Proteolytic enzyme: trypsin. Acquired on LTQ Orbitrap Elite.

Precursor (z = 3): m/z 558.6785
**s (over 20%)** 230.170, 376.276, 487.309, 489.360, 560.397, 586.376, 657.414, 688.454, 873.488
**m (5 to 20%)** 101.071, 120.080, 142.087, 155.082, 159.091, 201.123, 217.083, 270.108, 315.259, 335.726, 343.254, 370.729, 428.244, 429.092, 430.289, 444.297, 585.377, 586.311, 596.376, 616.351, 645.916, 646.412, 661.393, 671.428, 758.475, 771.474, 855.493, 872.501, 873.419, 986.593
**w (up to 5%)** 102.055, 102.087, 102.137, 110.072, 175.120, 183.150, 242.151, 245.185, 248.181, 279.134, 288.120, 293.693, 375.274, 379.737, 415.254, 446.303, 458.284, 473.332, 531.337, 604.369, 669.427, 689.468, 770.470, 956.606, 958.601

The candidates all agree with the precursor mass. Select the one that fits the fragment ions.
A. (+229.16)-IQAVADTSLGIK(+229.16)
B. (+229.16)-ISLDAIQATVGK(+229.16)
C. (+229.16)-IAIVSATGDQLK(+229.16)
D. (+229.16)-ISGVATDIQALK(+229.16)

Chosen: D ((+229.16)-ISGVATDIQALK(+229.16)).

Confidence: 99%
What each peak is:
mz,ion
101.07,imm. Q
217.08,internal TD
230.17,intact tag
242.15,internal IQ
245.19,y2++
270.11,internal ATD-H2O
288.12,internal ATD
315.26,a1
343.25,b1
376.28,y1
430.29,b2
487.31,b3
489.36,y2
560.40,y3
586.38,b4
657.41,b5
671.43,y4-NH3
688.45,y4
873.49,b7